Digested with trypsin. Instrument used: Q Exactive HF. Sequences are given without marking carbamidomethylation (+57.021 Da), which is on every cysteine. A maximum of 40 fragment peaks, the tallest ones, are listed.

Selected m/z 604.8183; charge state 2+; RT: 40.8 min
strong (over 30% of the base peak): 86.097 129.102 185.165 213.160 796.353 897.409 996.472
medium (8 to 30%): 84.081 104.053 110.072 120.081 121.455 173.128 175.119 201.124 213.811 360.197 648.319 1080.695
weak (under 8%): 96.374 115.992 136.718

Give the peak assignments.
86.097: immonium L/I | 120.081: immonium F | 173.128: internal VT-CO | 175.119: y(1) | 185.165: a(2) | 201.124: internal VT | 213.160: b(2) | 360.197: y(3) | 796.353: y(7) | 897.409: y(8) | 996.472: y(9)

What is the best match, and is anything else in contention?
VLVTSFSDANR
Posterior probability: 0.99

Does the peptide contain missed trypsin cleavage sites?
It has none.

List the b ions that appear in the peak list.
b2.

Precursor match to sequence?
Referenced to the computed m/z of 604.8171, the error is +1.9 ppm.

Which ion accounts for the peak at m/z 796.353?
For m/z 796.353, the assignment is y(7): the last 7 residues (SFSDANR), charge 1+.